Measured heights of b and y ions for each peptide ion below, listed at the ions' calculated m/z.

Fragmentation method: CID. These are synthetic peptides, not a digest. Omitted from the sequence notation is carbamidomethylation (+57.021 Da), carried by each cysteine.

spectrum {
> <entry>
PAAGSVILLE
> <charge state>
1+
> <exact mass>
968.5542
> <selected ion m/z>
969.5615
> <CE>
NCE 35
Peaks
(872.51, 8)(y9) (822.51, 100)(b9) (801.47, 8)(y8) (730.43, 9)(y7)
(709.42, 72)(b8) (673.41, 4)(y6) (596.34, 40)(b7) (586.38, 3)(y5)
(487.31, 2)(y4) (483.26, 12)(b6) (384.19, 3)(b5) (374.23, 1)(y3)
(297.16, 5)(b4)
}

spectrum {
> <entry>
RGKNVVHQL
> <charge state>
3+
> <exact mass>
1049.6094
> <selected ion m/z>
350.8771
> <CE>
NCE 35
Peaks
(595.36, 8)(y5) (496.29, 30)(y4) (460.26, 41)(b8^2) (456.27, 3)(b4)
(397.22, 43)(y3) (396.24, 100)(b7^2) (342.22, 24)(b3) (327.71, 3)(b6^2)
(298.18, 16)(y5^2) (278.17, 16)(b5^2) (260.16, 11)(y2) (228.64, 3)(b4^2)
(214.13, 5)(b2) (132.10, 5)(y1)
}

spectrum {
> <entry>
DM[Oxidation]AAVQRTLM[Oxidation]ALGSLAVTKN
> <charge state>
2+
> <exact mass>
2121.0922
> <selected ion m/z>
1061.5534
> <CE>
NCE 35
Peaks
(1760.90, 57)(b17) (1661.83, 29)(b16) (1590.80, 29)(b15) (1334.73, 43)(y13)
(1333.66, 57)(b12) (1220.58, 14)(b11) (1149.54, 29)(b10) (1004.04, 100)(y19^2)
(1002.50, 29)(b9) (995.53, 100)(b19^2) (973.57, 29)(y10) (931.48, 29)(b18^2)
(930.52, 29)(y18^2) (902.53, 14)(y9) (831.42, 57)(b16^2) (789.45, 43)(y8)
(739.36, 14)(b14^2) (695.84, 14)(b13^2) (667.87, 29)(y13^2) (610.79, 29)(b11^2)
(362.20, 14)(y3)
}

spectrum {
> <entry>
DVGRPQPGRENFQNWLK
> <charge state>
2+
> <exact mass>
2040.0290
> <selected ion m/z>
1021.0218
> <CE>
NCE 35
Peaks
(1613.82, 5)(y13) (1388.71, 2)(y11) (1078.53, 1)(y8) (963.51, 100)(b9)
(949.49, 7)(y7) (947.97, 6)(b16^2) (913.97, 2)(y15^2) (891.43, 6)(b15^2)
(885.46, 1)(y14^2) (835.45, 1)(y6) (807.41, 3)(b8) (798.39, 7)(b14^2)
(750.39, 2)(b7) (741.37, 2)(b13^2) (653.34, 3)(b6) (428.23, 3)(b4)
}

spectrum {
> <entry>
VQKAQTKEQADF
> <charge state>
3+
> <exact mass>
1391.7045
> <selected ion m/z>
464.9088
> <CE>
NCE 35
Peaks
(656.37, 2)(b6) (647.33, 11)(y11^2) (614.32, 100)(b11^2) (583.30, 17)(y10^2)
(556.81, 14)(b10^2) (555.32, 3)(b5) (521.29, 3)(b9^2) (457.26, 1)(b8^2)
(427.27, 1)(b4) (392.74, 1)(b7^2) (281.11, 10)(y2) (228.13, 6)(b2)
(166.09, 20)(y1)
}

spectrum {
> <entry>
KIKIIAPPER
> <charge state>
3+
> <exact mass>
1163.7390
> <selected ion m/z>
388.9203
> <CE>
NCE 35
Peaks
(795.47, 3)(y7) (682.39, 1)(y6) (667.49, 17)(b6) (596.45, 5)(b5)
(569.30, 16)(y5) (518.83, 10)(y9^2) (498.27, 80)(y4) (495.82, 4)(b9^2)
(483.37, 4)(b4) (462.29, 13)(y8^2) (401.21, 35)(y3) (398.24, 2)(y7^2)
(382.77, 5)(b7^2) (370.28, 12)(b3) (341.70, 2)(y6^2) (334.25, 16)(b6^2)
(304.16, 3)(y2) (298.73, 6)(b5^2) (285.16, 23)(y5^2) (249.64, 100)(y4^2)
(242.19, 4)(b2) (201.11, 2)(y3^2) (185.64, 2)(b3^2) (175.12, 4)(y1)
}

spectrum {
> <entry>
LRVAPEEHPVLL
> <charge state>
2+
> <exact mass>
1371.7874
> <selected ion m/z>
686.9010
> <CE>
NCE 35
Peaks
(1128.62, 1)(b10) (1103.61, 1)(y10) (933.50, 21)(y8) (932.49, 54)(b8)
(795.44, 14)(b7) (707.41, 2)(y6) (666.39, 12)(b6) (630.36, 5)(y11^2)
(621.35, 100)(b11^2) (578.37, 3)(y5) (564.81, 97)(b10^2) (515.28, 18)(b9^2)
(467.26, 30)(y8^2) (441.31, 15)(y4) (440.30, 5)(b4) (270.19, 1)(b2)
(245.19, 3)(y2)
}

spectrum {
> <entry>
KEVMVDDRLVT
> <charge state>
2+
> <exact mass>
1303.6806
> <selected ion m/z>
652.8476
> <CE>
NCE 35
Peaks
(1185.63, 2)(b10) (1176.59, 27)(y10) (1086.56, 6)(b9) (1047.55, 37)(y9)
(973.48, 3)(b8) (948.48, 27)(y8) (817.38, 35)(b7) (718.37, 26)(y6)
(702.35, 21)(b6) (603.35, 39)(y5) (593.32, 100)(b10^2) (588.80, 15)(y10^2)
(587.32, 23)(b5) (543.78, 27)(b9^2) (524.28, 6)(y9^2) (488.25, 23)(b4)
(487.24, 12)(b8^2) (474.74, 2)(y8^2) (359.69, 1)(y6^2) (357.21, 12)(b3)
(332.22, 3)(y3) (302.18, 1)(y5^2) (258.14, 5)(b2)
}

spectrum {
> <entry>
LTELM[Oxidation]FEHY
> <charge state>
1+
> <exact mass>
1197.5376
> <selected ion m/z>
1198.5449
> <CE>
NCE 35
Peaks
(1085.46, 2)(y8) (1017.47, 100)(b8) (984.41, 10)(y7) (880.41, 15)(b7)
(855.37, 22)(y6) (751.37, 4)(b6) (742.29, 10)(y5) (604.30, 2)(b5)
(595.25, 19)(y4) (448.18, 6)(y3) (344.18, 1)(b3)
}

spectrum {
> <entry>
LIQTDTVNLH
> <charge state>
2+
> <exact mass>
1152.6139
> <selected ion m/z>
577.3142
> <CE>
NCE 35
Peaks
(998.55, 13)(b9) (927.45, 74)(y8) (885.47, 3)(b8) (799.39, 77)(y7)
(771.42, 7)(b7) (698.35, 26)(y6) (672.36, 6)(b6) (583.32, 7)(y5)
(571.31, 8)(b5) (520.77, 11)(y9^2) (482.27, 15)(y4) (464.23, 100)(y8^2)
(456.28, 12)(b4) (400.20, 3)(y7^2) (383.20, 24)(y3) (355.23, 24)(b3)
(269.16, 4)(y2) (227.18, 25)(b2)
}

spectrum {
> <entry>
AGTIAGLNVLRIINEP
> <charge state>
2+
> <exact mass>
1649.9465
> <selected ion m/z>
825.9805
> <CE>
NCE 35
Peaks
(1406.85, 5)(b14) (1308.76, 1)(y12) (1292.80, 30)(b13) (1237.73, 2)(y11)
(1180.70, 11)(y10) (1179.72, 13)(b12) (1067.62, 9)(y9) (1066.64, 14)(b11)
(953.58, 2)(y8) (910.54, 5)(b10) (854.51, 4)(y7) (797.45, 10)(b9)
(790.46, 3)(y15^2) (768.45, 100)(b15^2) (741.43, 6)(y6) (711.43, 14)(y13^2)
(703.93, 9)(b14^2) (698.38, 2)(b8) (646.91, 12)(b13^2) (590.36, 9)(b12^2)
(585.32, 5)(y5) (584.34, 1)(b7) (533.82, 2)(b11^2) (472.24, 3)(y4)
(471.26, 1)(b6) (414.23, 1)(b5) (359.16, 5)(y3)
}

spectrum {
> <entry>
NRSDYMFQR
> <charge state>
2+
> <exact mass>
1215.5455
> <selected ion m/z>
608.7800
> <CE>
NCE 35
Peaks
(1042.44, 18)(b8) (946.41, 23)(y7) (914.38, 14)(b7) (859.38, 9)(y6)
(767.31, 21)(b6) (744.35, 100)(y5) (636.27, 6)(b5) (581.29, 17)(y4)
(551.76, 10)(y8^2) (521.72, 4)(b8^2) (473.71, 13)(y7^2) (473.21, 81)(b4)
(457.69, 3)(b7^2) (450.25, 8)(y3) (384.16, 1)(b6^2) (358.18, 4)(b3)
(303.18, 5)(y2) (271.15, 8)(b2) (237.11, 3)(b4^2) (175.12, 5)(y1)
}

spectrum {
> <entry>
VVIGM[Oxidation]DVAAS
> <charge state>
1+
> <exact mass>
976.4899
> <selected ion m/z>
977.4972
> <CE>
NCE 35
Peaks
(872.45, 100)(b9) (801.42, 42)(b8) (779.36, 20)(y8) (730.38, 28)(b7)
(666.28, 12)(y7) (631.31, 9)(b6) (516.29, 2)(b5)
}